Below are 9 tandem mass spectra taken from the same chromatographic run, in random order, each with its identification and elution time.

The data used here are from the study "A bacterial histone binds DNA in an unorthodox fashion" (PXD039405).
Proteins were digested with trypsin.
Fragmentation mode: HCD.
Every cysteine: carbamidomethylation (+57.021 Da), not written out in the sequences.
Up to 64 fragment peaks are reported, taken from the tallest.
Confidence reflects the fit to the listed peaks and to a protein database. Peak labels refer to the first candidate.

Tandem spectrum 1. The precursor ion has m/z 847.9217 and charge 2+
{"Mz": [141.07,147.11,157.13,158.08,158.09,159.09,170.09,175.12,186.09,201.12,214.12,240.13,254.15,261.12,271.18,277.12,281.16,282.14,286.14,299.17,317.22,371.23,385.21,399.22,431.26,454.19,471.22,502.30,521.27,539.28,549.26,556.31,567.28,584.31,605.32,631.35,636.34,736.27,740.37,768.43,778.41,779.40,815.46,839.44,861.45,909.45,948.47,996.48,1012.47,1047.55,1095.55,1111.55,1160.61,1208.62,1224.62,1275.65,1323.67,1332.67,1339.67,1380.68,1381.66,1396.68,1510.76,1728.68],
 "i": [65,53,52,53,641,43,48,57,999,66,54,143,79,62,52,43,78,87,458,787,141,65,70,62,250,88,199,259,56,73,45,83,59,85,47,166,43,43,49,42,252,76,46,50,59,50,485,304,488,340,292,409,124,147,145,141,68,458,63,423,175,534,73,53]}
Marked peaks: 186.09 b2; 299.17 b3; 158.09 a2; 1396.68 y13; 1012.47 y9; 286.14 internal-IGD; 1111.55 y10; 1047.55 y10-CH4SO; 502.30 y5; 778.41 y7; 431.26 y4; 471.22 b5; 631.35 y6; 1224.62 y11; 1275.65 y12-CH4SO; 317.22 y3; 454.19 b5-NH3; 282.14 b3-NH3; 584.31 b6; 556.31 a6; 281.16 b3-H2O; 385.21 internal-GDIV; 1339.67 y12; 399.22 internal-IGDI; 567.28 b6-NH3; 861.45 y8-CH4SO; 147.11 y1; 271.18 a3; 277.12 internal-FE
Best candidate: NAIGDIVSM(+15.99)FEANGLK
Estimated confidence: 99%
RT: 140.7 min

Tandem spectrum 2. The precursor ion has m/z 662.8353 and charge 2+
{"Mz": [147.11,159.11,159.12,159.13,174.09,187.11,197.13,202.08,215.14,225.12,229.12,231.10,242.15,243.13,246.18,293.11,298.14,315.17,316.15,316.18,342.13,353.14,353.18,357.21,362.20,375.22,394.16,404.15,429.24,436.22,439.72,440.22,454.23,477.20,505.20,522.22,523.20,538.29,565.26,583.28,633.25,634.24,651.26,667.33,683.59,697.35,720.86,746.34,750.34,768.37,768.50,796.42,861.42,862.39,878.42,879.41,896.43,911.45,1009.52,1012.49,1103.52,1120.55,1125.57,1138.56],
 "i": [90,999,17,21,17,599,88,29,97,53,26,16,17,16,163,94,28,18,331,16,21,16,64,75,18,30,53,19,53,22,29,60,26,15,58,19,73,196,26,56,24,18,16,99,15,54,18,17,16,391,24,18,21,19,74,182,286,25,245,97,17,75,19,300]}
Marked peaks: 159.11 a2; 187.11 b2; 768.37 y6; 316.15 b3; 1138.56 y9; 896.43 y7; 1009.52 y8; 538.29 y4; 879.41 y7-NH3; 246.18 y2; 667.33 y5; 215.14 internal-EL-CO; 293.11 internal-EY; 147.11 y1; 1120.55 y9-H2O; 357.21 y3-H2O; 878.42 y7-H2O; 523.20 internal-TEYE; 429.24 b4; 225.12 internal-EL-H2O; 394.16 internal-TEY; 375.22 y3; 439.72 y7-H2O 2+; 298.14 b3-H2O; 229.12 internal-VE; 522.22 internal-QTEY; 242.15 internal-LQ; 231.10 internal-TE; 243.13 internal-EL
Best candidate: SVELQTEYEVK
Estimated confidence: 99%
RT: 76.4 min

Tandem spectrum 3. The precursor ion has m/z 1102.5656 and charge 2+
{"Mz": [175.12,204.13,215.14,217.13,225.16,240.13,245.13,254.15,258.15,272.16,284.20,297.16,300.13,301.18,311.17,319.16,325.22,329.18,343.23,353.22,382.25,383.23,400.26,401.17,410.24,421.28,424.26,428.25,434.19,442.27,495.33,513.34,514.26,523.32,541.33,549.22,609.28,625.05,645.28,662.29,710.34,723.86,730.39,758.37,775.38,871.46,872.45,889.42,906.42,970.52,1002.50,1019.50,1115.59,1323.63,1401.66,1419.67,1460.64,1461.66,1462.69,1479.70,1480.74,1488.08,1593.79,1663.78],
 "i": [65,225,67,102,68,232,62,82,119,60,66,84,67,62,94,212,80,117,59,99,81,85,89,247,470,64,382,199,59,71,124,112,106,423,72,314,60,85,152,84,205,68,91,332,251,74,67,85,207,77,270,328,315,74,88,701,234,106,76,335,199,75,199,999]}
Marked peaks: 1663.78 y15; 1419.67 y13; 410.24 b5-H2O; 523.32 b6-H2O; 1019.50 y9; 549.22 y5; 1002.50 y9-NH3; 775.38 y7; 401.17 internal-PSTD; 240.13 b3-H2O; 204.13 y2; 319.16 y3; 906.42 y8; 710.34 y13 2+; 428.25 b5; 645.28 y6-NH3; 258.15 b3; 329.18 internal-GTIG; 513.34 a6; 217.13 internal-PF-CO; 353.22 b4-H2O; 400.26 a5; 1401.66 y13-H2O; 662.29 y6; 254.15 internal-GTI-H2O; 541.33 b6; 215.14 internal-TI; 284.20 internal-IGL; 245.13 internal-PF; 272.16 internal-GTI; 609.28 y11-H2O 2+; 434.19 y4
Best candidate: VGTIGLPFPSTDIMLIDDDGK
Estimated confidence: 99%
RT: 138.4 min

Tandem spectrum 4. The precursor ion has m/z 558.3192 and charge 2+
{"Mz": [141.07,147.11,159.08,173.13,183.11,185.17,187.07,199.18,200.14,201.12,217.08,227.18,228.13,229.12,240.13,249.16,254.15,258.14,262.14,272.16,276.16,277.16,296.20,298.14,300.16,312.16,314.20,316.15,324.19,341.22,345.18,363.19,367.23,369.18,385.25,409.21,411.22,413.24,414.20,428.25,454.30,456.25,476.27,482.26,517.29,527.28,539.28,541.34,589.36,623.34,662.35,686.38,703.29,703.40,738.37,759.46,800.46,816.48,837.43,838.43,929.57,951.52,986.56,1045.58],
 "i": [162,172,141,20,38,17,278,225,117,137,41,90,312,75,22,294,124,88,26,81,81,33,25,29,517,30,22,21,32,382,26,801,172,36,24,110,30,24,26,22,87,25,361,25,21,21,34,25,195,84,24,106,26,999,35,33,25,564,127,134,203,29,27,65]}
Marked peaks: 703.40 y6; 363.19 y3; 816.48 y7; 300.16 b3; 341.22 internal-LIN; 476.27 y4; 228.13 internal-IN; 187.07 b2; 199.18 internal-LI-CO; 929.57 y8; 589.36 y5; 147.11 y1; 159.08 a2; 201.12 internal-IS; 200.14 internal-IN-CO; 686.38 y6-NH3; 227.18 internal-LI; 258.14 y2-H2O; 454.30 internal-LINL; 623.34 b6-NH3; 272.16 a3; 276.16 y2; 229.12 internal-DL; 217.08 internal-SE; 183.11 internal-IS-H2O; 951.52 b9-H2O; 345.18 y3-H2O; 456.25 internal-DLIN; 385.25 a4; 413.24 b4; 428.25 internal-NLIS; 527.28 b5; 173.13 internal-IS-CO
Best candidate: ADLINLISEK
Estimated confidence: 99%
RT: 116.6 min

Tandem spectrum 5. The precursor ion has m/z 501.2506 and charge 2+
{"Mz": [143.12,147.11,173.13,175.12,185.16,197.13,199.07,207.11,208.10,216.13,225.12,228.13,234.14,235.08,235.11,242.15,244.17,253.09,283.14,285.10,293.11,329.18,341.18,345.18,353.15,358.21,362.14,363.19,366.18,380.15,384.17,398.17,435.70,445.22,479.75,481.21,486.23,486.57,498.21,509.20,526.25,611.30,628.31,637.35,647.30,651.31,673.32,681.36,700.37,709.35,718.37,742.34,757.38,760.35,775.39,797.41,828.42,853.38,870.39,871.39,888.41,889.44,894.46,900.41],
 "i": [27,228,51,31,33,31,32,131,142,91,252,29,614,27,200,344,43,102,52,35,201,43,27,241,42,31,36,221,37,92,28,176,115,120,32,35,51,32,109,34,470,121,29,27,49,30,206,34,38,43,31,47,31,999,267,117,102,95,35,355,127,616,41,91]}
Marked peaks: 760.35 y6; 234.14 y2; 526.25 y4; 871.39 y7-NH3; 242.15 b2; 225.12 b2-NH3; 345.18 y3-H2O; 147.11 y1; 363.19 y3; 673.32 y5; 293.11 internal-YE; 235.11 internal-SF; 398.17 internal-SFY; 207.11 internal-SF-CO; 888.41 y7; 435.70 y7-H2O 2+; 216.13 y2-H2O; 742.34 y6-H2O; 329.18 b3; 870.39 y7-H2O
Best candidate: LQSFYESK
Estimated confidence: 99%
RT: 61.4 min

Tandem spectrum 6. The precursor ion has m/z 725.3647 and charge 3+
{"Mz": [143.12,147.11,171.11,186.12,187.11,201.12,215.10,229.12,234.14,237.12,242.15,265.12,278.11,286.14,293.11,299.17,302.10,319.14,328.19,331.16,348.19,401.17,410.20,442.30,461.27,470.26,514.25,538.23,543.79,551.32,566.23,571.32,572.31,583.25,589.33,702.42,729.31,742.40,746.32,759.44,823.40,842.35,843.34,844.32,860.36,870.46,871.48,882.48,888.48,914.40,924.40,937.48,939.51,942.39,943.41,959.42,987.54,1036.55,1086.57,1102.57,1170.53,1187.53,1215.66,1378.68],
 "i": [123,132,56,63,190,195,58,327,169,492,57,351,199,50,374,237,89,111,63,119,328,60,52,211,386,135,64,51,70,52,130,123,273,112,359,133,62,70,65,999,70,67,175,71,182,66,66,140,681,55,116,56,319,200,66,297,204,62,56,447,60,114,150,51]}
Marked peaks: 759.44 y7; 888.48 y8; 237.12 a2; 1102.57 y10; 461.27 y4; 589.33 y5; 265.12 b2; 348.19 y3; 229.12 internal-LD; 959.42 b8; 572.31 y5-NH3; 299.17 internal-GIQ; 987.54 y9; 942.39 b8-NH3; 278.11 internal-YN; 201.12 internal-LD-CO; 187.11 internal-DV-CO; 860.36 b7; 843.34 b7-NH3; 234.14 y2; 1215.66 y11; 702.42 y6; 147.11 y1; 566.23 b5-NH3; 571.32 y5-H2O; 143.12 internal-GI-CO; 331.16 y3-NH3; 1187.53 b10; 583.25 b5; 319.14 internal-NGF; 742.40 y7-NH3; 842.35 b7-H2O; 870.46 y8-H2O; 746.32 b6; 328.19 internal-VLD; 1170.53 b10-NH3; 401.17 internal-DVEG; 215.10 internal-DV; 242.15 internal-IQ; 171.11 internal-GI; 286.14 internal-VEG
Best candidate: TYNGFYNVLDVEGIQLNSK
Estimated confidence: 99%
RT: 130.0 min

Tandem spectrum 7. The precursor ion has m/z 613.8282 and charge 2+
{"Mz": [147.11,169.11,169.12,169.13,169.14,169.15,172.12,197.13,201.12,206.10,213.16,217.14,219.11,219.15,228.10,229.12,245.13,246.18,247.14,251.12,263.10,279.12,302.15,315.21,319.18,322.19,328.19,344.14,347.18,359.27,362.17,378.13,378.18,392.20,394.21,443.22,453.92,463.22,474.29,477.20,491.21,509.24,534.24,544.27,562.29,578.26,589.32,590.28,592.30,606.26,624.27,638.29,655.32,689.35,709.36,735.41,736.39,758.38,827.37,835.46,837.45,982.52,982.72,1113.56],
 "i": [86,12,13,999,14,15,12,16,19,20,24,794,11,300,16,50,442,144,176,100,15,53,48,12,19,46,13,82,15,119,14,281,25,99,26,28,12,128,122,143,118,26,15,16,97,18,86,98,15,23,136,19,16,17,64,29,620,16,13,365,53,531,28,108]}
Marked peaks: 217.14 a2; 736.39 y6; 982.52 y8; 245.13 b2; 835.46 y7; 219.15 internal-FV-CO; 378.13 internal-FDD; 247.14 internal-FV; 246.18 y2; 477.20 internal-VFDD; 474.29 y4; 359.27 y3; 491.21 internal-FDDI; 1113.56 y9; 251.12 internal-MF-CO; 392.20 b3; 147.11 y1; 589.32 y5; 344.14 internal-DDI; 279.12 internal-MF; 229.12 internal-DI; 509.24 internal-FVFD; 394.21 internal-FVF; 213.16 internal-IV; 201.12 internal-DI-CO; 263.10 internal-FD; 362.17 internal-VFD
Best candidate: LMFVFDDIVK
Estimated confidence: 99%
RT: 131.4 min

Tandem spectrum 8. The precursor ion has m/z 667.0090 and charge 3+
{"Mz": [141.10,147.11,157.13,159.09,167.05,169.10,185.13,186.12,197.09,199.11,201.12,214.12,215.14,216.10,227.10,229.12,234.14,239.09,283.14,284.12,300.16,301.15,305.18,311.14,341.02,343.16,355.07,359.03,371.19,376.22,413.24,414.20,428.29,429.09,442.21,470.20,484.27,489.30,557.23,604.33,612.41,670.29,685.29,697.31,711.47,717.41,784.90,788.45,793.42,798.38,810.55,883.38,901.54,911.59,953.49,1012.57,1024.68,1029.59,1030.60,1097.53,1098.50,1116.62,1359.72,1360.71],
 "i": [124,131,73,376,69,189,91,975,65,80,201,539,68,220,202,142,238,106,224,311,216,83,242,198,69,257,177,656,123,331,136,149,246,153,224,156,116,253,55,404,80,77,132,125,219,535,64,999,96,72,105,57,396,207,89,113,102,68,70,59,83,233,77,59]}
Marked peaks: 788.45 y8; 186.12 a2; 214.12 b2; 717.41 y7; 604.33 y6; 901.54 y9; 159.09 W immonium; 376.22 y4; 284.12 internal-PEG; 343.16 b3; 489.30 y5; 305.18 y3; 234.14 y2; 1116.62 y11; 216.10 internal-SQ; 300.16 internal-VEA; 227.10 internal-PE; 201.12 internal-VE-CO; 169.10 internal-AP; 470.20 internal-PEGW; 414.20 b4; 229.12 internal-VE; 685.29 internal-PEGWSQ; 147.11 y1; 697.31 b7; 141.10 internal-AP-CO; 371.19 internal-DIAA; 1012.57 y10-NH3; 793.42 y15 2+; 185.13 internal-LA; 199.11 internal-PE-CO; 1359.72 y13; 157.13 internal-LA-CO; 1030.60 y10 isotope; 1029.59 y10; 197.09 b2-NH3; 784.90 y15-NH3 2+; 557.23 internal-PEGWS
Best candidate: NVEAPEGWSQLAIDIAASK
Estimated confidence: 99%
Another precursor seems to contribute: FYITVVALPLAK [z=2] - 311.14 b2; 428.29 y4; 612.41 y6; 711.47 y7; 810.55 y8; 911.59 y9; 1024.68 y10
RT: 130.5 min

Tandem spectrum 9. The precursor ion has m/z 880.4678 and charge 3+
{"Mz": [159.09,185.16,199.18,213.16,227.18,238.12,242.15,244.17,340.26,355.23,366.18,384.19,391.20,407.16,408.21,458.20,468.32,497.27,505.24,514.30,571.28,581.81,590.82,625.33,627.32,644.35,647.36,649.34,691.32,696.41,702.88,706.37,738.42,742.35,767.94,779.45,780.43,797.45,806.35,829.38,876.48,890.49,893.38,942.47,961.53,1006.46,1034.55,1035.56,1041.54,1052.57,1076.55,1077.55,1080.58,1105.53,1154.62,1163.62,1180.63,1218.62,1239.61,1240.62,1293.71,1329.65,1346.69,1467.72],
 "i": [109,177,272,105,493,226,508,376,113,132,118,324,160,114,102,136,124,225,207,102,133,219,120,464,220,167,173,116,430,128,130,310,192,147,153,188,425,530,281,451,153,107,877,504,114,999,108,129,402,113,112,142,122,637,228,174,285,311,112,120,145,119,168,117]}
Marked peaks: 1006.46 y8; 893.38 y7; 1105.53 y9; 797.45 b7; 242.15 internal-IQ; 942.47 y8-CH4SO; 227.18 b2; 625.33 internal-PGTQIQ; 829.38 y7-CH4SO; 691.32 y5; 780.43 b7-NH3; 1041.54 y9-CH4SO; 244.17 y2; 384.19 internal-PGTQ; 1218.62 y10; 1180.63 b11; 806.35 y6; 199.18 a2; 1154.62 y10-CH4SO; 497.27 internal-PGTQI; 627.32 y5-CH4SO; 505.24 y4; 779.45 b7-H2O; 185.16 internal-LV-CO; 391.20 y3; 742.35 y6-CH4SO; 1293.71 b12; 458.20 internal-QNNT; 355.23 internal-LIQ; 1035.56 b10-NH3; 696.41 b6; 468.32 b4; 1329.65 y11-NH3; 340.26 b3; 1052.57 b10; 159.09 W immonium; 1034.55 b10-H2O; 213.16 internal-LV
Best candidate: ILIQNNTPGTQIQLVISDWNM(+15.99)PK
Estimated confidence: 99%
Another precursor seems to contribute: YQDLYDAFVGPAPFR [z=2] - 407.16 b3; 644.35 y6; 890.49 y8; 961.53 y9; 1076.55 y10; 1239.61 y11; 1467.72 y13
RT: 130.8 min